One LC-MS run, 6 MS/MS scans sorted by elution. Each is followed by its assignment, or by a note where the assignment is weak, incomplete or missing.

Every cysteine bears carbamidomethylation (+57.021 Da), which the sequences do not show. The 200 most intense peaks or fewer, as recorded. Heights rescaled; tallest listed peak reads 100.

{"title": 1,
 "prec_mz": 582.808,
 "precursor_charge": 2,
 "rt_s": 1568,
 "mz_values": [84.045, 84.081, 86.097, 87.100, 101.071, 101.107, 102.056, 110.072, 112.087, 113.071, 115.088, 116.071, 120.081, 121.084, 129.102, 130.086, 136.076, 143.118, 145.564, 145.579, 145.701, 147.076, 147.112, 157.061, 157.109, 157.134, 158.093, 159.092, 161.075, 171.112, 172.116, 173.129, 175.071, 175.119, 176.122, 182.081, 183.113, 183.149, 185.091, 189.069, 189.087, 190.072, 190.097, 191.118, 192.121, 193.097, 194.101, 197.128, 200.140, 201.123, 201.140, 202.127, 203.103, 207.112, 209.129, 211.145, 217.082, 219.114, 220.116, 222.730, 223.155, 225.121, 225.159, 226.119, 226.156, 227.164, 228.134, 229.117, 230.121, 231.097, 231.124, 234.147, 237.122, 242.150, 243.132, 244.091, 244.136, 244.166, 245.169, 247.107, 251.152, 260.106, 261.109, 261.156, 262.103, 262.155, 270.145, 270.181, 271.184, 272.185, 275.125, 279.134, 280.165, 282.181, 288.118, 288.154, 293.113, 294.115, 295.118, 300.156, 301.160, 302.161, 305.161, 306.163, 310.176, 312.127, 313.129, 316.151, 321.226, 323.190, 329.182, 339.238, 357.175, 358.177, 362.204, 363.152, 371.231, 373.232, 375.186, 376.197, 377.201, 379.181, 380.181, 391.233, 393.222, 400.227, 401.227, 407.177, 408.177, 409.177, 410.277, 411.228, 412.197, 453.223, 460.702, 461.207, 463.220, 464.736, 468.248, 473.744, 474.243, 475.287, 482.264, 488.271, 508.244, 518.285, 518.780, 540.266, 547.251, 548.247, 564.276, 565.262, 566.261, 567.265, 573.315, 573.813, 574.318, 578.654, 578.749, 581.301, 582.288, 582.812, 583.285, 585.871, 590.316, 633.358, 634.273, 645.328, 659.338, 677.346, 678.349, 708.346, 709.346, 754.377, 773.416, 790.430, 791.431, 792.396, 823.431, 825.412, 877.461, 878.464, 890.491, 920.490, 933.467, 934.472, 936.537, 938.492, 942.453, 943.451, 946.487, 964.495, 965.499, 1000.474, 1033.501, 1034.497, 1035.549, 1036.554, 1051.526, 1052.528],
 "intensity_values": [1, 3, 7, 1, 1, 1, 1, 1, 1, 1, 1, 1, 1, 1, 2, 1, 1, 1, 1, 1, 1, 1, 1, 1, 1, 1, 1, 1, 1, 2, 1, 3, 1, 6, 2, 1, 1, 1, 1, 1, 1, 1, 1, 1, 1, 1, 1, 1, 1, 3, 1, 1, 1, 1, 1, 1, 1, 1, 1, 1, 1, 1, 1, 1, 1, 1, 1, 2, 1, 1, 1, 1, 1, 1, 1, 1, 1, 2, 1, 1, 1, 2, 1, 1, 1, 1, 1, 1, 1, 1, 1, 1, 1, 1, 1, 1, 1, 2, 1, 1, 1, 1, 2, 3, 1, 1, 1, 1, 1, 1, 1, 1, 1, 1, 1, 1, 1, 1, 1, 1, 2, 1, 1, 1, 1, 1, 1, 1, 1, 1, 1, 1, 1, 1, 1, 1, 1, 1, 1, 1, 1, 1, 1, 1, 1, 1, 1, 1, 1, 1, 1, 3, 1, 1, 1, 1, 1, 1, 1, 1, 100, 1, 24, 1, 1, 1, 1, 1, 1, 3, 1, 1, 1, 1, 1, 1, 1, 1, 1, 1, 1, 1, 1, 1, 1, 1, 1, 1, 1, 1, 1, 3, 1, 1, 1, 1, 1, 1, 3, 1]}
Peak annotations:
86.097,immonium L/I
84.081,immonium K-NH3
244.166,y2
129.102,y1-H2O
120.081,immonium F
147.112,y1
136.076,immonium Y
518.285,y9++
1035.549,y9
920.490,y8-H2O
226.156,y2-H2O
825.412,y7
1036.554,y9 iso1
391.233,y3
130.086,y1-NH3
938.492,y8
754.377,y6
101.107,immonium K
226.119,b2
245.169,y2 iso1
84.045,immonium E-H2O
102.056,immonium E
1000.474,b9-NH3
101.071,a1
121.084,immonium F iso1
87.100,immonium L/I iso1
Interpretation: QPIAEAYFPK selected as M+1, probability 0.75

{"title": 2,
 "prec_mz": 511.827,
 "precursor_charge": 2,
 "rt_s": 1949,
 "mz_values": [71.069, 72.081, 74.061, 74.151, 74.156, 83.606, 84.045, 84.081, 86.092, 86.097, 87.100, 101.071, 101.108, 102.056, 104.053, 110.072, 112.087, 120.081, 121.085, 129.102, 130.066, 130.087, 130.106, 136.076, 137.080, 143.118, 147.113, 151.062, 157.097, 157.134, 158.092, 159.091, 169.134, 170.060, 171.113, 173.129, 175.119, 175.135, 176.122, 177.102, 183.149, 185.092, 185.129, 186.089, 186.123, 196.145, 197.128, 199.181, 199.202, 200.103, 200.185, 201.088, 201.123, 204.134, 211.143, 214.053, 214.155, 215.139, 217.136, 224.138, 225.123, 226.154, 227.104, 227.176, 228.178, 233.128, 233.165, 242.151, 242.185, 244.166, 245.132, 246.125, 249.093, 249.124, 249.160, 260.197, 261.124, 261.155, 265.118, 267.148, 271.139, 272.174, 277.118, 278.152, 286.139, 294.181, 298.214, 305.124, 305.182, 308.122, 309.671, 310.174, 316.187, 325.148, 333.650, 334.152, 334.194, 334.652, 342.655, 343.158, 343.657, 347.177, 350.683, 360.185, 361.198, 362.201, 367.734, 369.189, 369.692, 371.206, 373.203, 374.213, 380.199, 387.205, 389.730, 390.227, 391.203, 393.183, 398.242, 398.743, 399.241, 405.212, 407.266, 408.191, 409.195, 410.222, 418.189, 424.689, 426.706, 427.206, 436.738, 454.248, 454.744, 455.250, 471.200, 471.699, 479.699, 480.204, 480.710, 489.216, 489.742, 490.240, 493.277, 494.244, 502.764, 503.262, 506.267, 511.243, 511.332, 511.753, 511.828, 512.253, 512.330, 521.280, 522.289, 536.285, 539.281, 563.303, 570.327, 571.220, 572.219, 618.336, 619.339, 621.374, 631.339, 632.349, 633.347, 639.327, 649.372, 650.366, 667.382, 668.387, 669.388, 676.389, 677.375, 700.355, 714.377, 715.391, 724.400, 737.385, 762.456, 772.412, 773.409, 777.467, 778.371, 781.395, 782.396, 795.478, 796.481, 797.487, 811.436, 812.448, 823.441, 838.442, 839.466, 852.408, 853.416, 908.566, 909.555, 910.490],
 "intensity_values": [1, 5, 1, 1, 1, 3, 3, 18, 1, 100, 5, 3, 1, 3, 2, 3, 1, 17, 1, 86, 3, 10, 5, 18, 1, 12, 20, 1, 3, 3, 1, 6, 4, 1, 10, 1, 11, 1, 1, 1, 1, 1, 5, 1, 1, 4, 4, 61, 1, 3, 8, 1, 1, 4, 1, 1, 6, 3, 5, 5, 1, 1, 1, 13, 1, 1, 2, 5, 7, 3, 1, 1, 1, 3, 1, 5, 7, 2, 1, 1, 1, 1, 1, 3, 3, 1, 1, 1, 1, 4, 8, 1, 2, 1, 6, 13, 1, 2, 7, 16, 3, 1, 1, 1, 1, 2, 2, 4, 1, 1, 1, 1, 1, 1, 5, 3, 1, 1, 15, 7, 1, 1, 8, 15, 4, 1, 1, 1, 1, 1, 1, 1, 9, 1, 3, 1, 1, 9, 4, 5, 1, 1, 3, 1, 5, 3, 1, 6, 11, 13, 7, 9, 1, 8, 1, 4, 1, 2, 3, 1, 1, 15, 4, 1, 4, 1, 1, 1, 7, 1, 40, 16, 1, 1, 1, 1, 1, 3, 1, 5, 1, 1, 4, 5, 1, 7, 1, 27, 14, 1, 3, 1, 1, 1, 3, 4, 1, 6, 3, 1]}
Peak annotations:
86.097,immonium L/I
129.102,y1-H2O
199.181,a2
667.382,y5
795.478,y6
147.113,y1
136.076,immonium Y
84.081,immonium K-NH3
120.081,immonium F
668.387,y5 iso1
398.242,y6++
408.191,internal PYF
796.481,y6 iso1
227.176,b2
130.087,y1-NH3
407.266,y3
521.280,internal PYFL
200.185,a2 iso1
242.185,y2-H2O
261.124,internal PY
398.743,y6++ iso1
908.566,y7
87.100,immonium L/I iso1
260.197,y2
389.730,y6-NH3++
130.106,y1-H2O iso1
536.285,internal KPYF
409.195,internal PYF iso1
390.227,y6-NH3++ iso1
570.327,y4
226.154,internal KP
399.241,y6++ iso2
762.456,b6
669.388,y5 iso2
233.128,internal PY-CO
797.487,y6 iso2
228.178,b2 iso1
121.085,immonium F iso1
101.108,immonium K
334.194,y5++
137.080,immonium Y iso1
Interpretation: IIKPYFLK selected as M+1, probability 0.99
Elemental formula: C53H84N10O10

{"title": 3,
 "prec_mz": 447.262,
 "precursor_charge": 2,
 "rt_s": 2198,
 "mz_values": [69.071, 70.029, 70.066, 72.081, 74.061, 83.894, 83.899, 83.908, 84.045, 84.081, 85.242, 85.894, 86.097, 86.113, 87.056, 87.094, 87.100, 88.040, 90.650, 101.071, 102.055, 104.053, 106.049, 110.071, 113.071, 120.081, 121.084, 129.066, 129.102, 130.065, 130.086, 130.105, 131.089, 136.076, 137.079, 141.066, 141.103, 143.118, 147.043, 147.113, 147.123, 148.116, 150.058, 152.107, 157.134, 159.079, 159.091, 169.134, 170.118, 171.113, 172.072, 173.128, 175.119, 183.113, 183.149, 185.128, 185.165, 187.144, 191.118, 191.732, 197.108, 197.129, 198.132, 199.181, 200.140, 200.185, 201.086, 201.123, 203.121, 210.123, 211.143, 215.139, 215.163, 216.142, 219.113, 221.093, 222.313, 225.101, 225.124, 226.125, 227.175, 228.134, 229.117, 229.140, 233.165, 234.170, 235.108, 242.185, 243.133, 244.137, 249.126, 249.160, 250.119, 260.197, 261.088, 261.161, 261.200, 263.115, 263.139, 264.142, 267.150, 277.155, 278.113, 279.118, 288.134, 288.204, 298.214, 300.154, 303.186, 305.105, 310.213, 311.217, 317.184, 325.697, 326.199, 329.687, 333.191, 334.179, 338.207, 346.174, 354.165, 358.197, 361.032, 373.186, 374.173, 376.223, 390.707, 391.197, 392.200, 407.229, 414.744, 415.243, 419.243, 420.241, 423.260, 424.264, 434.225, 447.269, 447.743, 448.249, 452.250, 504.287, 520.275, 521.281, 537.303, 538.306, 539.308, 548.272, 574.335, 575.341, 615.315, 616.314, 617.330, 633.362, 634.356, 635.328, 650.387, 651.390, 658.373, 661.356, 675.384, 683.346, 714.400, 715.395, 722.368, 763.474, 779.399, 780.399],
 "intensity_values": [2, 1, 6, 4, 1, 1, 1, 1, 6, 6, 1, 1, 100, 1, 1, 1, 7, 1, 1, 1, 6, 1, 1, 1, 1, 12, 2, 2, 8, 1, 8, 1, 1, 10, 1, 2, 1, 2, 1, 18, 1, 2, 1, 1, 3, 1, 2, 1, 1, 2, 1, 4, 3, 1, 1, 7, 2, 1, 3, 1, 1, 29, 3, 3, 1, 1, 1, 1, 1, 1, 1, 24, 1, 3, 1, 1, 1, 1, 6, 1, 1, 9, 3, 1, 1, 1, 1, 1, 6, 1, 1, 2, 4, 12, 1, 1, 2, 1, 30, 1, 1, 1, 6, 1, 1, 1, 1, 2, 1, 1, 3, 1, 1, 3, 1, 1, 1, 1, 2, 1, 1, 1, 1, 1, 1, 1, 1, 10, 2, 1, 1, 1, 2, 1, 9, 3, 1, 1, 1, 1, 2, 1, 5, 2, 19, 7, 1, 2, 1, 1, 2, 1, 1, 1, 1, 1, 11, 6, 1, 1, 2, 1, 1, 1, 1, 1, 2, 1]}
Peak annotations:
86.097,immonium L/I
215.139,a2
537.303,y4
147.113,y1
260.197,y2
650.387,y5
391.197,internal INY
136.076,immonium Y
228.134,internal IN
423.260,y3
129.102,y1-H2O
130.086,y1-NH3
538.306,y4 iso1
84.045,immonium E-H2O
84.081,immonium K-NH3
278.113,internal NY
102.055,a1
651.390,y5 iso1
243.133,b2
225.124,b2-H2O
520.275,y4-NH3
250.119,internal NY-CO
424.264,y3 iso1
199.181,internal LI-CO
216.142,a2 iso1
325.697,y5++
521.281,y4-NH3 iso1
338.207,b3-H2O
392.200,internal INY iso1
261.200,y2 iso1
249.160,internal YL-CO
615.315,b5-H2O
148.116,y1 iso1
452.250,b4-H2O
326.199,y5++ iso1
317.184,y5-NH3++
87.056,immonium N
226.125,b2-H2O iso1
242.185,y2-H2O
137.079,immonium Y iso1
200.140,internal IN-CO
539.308,y4 iso2
130.105,y1-H2O iso1
633.362,y5-NH3
277.155,internal YL
244.137,b2 iso1
279.118,internal NY iso1
227.175,internal LI
200.185,internal LI-CO iso1
229.140,internal IN iso1
616.314,b5-H2O iso1
763.474,y6
131.089,y1-NH3 iso1
Interpretation: ELINYLK selected as M+1, probability 0.50 / EILNYLK selected as M+1, probability 0.50
I/L variants: identical fragment masses.

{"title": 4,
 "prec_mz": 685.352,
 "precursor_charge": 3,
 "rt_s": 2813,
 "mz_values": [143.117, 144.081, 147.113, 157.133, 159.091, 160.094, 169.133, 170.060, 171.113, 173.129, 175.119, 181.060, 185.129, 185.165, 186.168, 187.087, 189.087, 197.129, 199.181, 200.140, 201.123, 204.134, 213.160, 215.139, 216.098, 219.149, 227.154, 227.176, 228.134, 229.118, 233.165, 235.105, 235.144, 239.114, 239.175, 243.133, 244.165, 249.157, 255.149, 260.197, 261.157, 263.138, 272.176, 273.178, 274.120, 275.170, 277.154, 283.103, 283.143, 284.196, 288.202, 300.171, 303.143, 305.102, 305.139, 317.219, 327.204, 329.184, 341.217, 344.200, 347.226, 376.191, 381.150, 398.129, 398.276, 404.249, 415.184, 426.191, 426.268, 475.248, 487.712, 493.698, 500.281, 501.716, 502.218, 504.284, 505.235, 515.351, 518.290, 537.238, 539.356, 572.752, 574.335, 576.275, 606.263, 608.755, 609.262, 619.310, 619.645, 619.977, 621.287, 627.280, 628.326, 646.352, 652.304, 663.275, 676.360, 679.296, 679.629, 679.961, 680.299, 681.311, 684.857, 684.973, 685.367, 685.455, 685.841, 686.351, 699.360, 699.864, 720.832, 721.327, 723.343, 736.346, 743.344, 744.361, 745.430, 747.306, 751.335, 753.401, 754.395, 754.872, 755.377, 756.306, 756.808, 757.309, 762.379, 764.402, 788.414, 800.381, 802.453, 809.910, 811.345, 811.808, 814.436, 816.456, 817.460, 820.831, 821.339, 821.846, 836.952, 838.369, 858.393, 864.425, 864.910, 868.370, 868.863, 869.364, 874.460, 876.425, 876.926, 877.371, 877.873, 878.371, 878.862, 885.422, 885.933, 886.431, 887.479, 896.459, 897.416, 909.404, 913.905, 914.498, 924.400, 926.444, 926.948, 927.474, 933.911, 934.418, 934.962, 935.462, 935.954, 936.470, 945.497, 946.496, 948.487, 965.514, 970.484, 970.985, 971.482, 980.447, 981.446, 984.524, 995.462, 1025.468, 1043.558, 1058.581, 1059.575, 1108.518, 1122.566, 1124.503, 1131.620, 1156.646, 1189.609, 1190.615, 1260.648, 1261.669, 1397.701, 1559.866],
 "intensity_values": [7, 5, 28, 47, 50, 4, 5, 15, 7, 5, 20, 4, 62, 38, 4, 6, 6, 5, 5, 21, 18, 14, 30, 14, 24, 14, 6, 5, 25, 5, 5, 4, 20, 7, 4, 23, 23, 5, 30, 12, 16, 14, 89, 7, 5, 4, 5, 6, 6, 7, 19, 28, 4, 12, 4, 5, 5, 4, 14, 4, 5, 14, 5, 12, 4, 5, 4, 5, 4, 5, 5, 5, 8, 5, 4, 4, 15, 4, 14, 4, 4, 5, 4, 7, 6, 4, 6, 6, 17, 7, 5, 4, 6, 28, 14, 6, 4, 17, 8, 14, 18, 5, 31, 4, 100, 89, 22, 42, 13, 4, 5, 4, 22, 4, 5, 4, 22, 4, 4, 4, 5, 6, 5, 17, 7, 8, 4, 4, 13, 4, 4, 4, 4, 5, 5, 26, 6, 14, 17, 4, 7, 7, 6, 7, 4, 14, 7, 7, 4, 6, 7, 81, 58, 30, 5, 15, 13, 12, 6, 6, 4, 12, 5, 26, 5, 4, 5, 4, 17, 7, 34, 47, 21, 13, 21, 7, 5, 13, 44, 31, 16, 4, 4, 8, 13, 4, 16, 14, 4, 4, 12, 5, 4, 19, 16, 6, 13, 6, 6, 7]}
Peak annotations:
185.129,b2
157.133,a2
935.462,y17++ iso1
970.484,y18++
934.962,y17++
970.985,y18++ iso1
646.352,y6
147.113,y1
816.456,y8
745.430,y7
945.497,y9
1189.609,y11
971.482,y18++ iso2
885.422,y16++
518.290,y5
1058.581,y10
699.360,y13++
995.462,b9
1260.648,y12
260.197,y2
500.281,y5-H2O
946.496,y9 iso1
284.196,b3
876.926,y16-NH3++
864.425,b8
1190.615,y11 iso1
754.872,y14-NH3++
1397.701,y13
876.425,y16-H2O++
817.460,y8 iso1
317.219,y3
926.948,y17-NH3++ iso1
754.395,y14-H2O++
755.377,y14-NH3++ iso1
404.249,y4
381.150,internal DQH
926.444,y17-NH3++
415.184,internal AVED
897.416,b17++
927.474,y9-H2O
699.864,y13++ iso1
Interpretation: IAVEDQHAMLEAVQNSGLK selected as M+1, probability 0.99
Elemental formula: C87H145N25O30S

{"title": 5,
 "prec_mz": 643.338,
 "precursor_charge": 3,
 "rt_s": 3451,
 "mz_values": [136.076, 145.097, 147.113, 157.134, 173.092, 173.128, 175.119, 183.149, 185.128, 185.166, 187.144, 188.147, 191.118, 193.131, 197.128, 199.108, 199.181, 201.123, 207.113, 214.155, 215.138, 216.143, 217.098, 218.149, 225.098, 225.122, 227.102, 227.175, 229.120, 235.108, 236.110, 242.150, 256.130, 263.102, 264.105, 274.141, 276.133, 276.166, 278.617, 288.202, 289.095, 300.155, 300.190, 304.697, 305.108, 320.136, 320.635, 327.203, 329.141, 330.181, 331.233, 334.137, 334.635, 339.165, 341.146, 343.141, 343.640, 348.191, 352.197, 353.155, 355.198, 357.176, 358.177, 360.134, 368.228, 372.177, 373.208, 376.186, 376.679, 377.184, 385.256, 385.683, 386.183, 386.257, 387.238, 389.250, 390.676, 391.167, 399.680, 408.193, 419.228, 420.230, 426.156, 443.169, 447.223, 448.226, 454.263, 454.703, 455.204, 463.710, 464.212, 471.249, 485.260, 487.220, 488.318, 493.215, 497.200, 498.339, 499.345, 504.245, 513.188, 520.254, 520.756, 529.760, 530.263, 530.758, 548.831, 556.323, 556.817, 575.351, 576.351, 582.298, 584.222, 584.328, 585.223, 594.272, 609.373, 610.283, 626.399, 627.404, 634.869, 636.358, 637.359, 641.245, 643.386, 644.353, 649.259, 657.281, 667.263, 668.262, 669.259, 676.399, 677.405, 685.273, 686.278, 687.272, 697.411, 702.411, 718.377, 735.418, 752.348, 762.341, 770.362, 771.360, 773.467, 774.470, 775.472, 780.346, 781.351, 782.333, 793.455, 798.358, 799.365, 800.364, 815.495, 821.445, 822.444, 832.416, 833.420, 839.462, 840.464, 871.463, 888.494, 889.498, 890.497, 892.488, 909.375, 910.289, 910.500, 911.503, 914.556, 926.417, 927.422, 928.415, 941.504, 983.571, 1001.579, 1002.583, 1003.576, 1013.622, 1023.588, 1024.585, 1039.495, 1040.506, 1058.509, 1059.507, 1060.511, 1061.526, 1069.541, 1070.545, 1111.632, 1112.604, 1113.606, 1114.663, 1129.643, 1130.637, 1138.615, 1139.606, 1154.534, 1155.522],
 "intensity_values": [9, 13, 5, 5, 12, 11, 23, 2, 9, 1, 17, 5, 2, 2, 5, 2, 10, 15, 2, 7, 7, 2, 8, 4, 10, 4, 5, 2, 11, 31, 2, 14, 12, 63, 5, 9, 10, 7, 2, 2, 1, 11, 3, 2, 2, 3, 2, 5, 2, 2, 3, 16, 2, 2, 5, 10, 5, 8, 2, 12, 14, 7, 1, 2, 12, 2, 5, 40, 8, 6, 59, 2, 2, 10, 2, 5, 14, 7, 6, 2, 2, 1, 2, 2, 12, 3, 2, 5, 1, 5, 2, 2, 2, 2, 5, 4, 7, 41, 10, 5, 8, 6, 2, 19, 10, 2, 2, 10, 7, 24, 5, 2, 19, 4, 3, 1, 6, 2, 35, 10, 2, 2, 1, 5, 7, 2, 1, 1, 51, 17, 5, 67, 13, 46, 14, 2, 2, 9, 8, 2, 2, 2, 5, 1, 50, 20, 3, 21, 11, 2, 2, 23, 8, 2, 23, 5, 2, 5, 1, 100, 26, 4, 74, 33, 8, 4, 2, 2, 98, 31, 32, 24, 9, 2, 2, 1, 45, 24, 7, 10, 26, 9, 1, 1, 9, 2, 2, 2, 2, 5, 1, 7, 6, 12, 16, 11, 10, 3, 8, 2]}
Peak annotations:
888.494,y7
263.102,internal DF
385.256,y3
667.263,b6-H2O
773.467,y6
685.273,b6
1001.579,y8
498.339,y4
376.186,internal LDF
626.399,y5
889.498,y7 iso1
235.108,internal DF-CO
1002.583,y8 iso1
926.417,b8
175.119,y1
798.358,b7
780.346,b7-H2O
774.470,y6 iso1
584.222,b5
668.262,b6-H2O iso1
187.144,internal TI-CO
1129.643,y9
334.137,b6-H2O++
201.123,internal LD-CO
242.150,internal IQ
390.676,b7-H2O++
686.278,b6 iso1
145.097,internal AT-CO
368.228,y3-NH3
353.155,b3
173.092,internal AT
229.120,internal LD
1130.637,y9 iso1
781.351,b7-H2O iso1
627.404,y5 iso1
499.345,y4 iso1
556.323,y9-H2O++
225.098,b2
386.257,y3 iso1
343.141,b6++
276.133,internal FQ
927.422,b8 iso1
1154.534,b10
513.188,b4
890.497,y7 iso2
799.365,b7 iso1
215.138,internal TI
391.167,b7-NH3++
1112.604,y9-NH3
214.155,internal IQ-CO
357.176,internal QLD
520.254,b9++
1113.606,y9-NH3 iso1
399.680,b7++
609.373,y5-NH3
343.640,b6++ iso1
197.128,internal TI-H2O
188.147,internal TI-CO iso1
264.105,internal DF iso1
504.245,internal QLDF
454.703,b8-H2O++
463.710,b8++
770.362,a7
871.463,y7-NH3
775.472,y6 iso2
585.223,b5 iso1
426.156,internal HQC
334.635,b6-H2O++ iso1
288.202,y2
464.212,b8++ iso1
387.238,y6++
216.143,internal TI iso1
360.134,internal QCA
193.131,y3++
800.364,b7 iso2
520.756,b9++ iso1
236.110,internal DF-CO iso1
1111.632,y9-H2O
983.571,y8-H2O
358.177,internal QLD iso1
771.360,a7 iso1
1040.506,b9 iso1
1039.495,b9
657.281,a6
455.204,b8-H2O++ iso1
289.095,internal QC
Interpretation: SHQCATIQLDFQLPIR selected as M+1, probability 0.99
Elemental formula: C84H135N25O25S

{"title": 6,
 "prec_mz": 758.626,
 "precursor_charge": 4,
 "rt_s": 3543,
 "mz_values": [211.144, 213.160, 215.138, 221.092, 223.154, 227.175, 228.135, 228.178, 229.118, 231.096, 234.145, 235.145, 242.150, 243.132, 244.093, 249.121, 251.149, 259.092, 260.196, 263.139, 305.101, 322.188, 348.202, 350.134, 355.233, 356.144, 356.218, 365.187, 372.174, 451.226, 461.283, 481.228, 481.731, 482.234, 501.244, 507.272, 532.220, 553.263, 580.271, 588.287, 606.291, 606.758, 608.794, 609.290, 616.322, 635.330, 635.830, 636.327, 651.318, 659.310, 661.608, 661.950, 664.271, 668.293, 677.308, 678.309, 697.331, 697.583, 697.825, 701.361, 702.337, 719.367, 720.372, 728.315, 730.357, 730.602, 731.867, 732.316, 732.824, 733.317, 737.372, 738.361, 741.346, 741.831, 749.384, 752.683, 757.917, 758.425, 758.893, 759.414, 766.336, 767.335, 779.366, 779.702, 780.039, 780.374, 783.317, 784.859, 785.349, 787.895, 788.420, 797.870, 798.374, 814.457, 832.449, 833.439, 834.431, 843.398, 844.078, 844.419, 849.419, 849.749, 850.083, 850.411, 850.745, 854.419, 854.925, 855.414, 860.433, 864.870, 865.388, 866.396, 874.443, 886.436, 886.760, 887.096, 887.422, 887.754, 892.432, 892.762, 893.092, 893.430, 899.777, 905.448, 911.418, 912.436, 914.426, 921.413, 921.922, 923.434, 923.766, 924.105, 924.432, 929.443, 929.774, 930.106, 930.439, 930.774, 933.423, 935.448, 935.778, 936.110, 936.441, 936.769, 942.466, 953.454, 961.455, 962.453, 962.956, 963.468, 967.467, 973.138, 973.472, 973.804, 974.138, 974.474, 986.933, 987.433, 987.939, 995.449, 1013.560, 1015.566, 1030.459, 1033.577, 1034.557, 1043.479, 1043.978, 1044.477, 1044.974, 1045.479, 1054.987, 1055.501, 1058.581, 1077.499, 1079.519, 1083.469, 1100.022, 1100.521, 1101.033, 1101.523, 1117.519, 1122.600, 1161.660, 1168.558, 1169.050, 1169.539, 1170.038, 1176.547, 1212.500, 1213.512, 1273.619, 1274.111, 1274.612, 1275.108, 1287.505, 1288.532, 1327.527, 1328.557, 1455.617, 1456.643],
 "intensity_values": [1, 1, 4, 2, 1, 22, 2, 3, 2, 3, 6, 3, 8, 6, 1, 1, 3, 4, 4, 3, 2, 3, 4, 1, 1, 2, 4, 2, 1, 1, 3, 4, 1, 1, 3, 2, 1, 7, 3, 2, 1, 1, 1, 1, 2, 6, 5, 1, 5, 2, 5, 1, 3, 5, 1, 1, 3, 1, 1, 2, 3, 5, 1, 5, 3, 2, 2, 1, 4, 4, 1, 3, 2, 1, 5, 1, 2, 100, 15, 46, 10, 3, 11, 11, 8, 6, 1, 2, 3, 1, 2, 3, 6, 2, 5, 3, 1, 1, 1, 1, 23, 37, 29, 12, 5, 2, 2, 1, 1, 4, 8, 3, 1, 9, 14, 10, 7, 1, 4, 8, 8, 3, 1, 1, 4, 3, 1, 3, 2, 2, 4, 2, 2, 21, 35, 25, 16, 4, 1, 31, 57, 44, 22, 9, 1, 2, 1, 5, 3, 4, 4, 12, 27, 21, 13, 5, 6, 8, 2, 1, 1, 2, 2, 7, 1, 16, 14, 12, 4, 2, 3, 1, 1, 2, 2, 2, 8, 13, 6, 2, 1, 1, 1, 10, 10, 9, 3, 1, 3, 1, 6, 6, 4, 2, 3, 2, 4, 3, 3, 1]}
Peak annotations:
935.778,y24+++ iso1
936.110,y24+++ iso2
849.749,y22+++ iso1
935.448,y24+++
850.083,y22+++ iso2
973.472,y25+++ iso1
849.419,y22+++
227.175,b2
936.441,y24+++ iso3
973.804,y25+++ iso2
1043.479,y18++
1043.978,y18++ iso1
1100.521,y19++ iso1
974.138,y25+++ iso3
850.411,y22+++ iso3
1044.477,y18++ iso2
973.138,y25+++
779.366,y20+++
779.702,y20+++ iso1
1168.558,y20++
1169.050,y20++ iso1
987.433,y17++ iso1
1100.022,y19++
892.762,y23+++ iso1
780.039,y20+++ iso2
893.092,y23+++ iso2
553.263,y5
243.132,internal IE
234.145,y2
986.933,y17++
1273.619,y22++
1274.111,y22++ iso1
780.374,y20+++ iso3
728.315,y13++
832.449,b7
668.293,y6
864.870,y15++
1274.612,y22++ iso2
215.138,internal IE-CO
348.202,internal PIH
259.092,internal EE
1044.974,y18++ iso3
1327.527,y12
892.432,y23+++
356.218,b3
911.418,y8
251.149,internal IH
228.178,b2 iso1
231.096,internal EE-CO
1455.617,y13
921.413,y16++
664.271,y12++
893.430,y23+++ iso3
1212.500,y11
784.859,y14++
987.939,y17++ iso2
356.144,internal EEP
788.420,b20+++
921.922,y16++ iso1
1083.469,y10
814.457,b7-H2O
365.187,y3
1275.108,y22++ iso3
211.144,internal PI
606.758,y11++
372.174,internal IEE
783.317,y7
223.154,internal IH-CO
1213.512,y11 iso1
Interpretation: IIEEPIHILMICIKDEGDKDDSTMSK selected as M+1, probability 0.99
Elemental formula: C129H216N32O45S3

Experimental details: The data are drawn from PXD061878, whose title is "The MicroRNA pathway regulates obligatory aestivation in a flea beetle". The specimen is from Psylliodes chrysocephalus. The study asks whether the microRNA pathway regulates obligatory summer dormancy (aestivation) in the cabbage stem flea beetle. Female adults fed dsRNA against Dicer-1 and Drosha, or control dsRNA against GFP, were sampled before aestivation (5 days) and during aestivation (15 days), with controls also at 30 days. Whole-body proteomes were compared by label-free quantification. Conditions of this sample: material: whole body, adult females (pool of 4). Proteins were digested with trypsin. Acquisition: HCD on Q Exactive.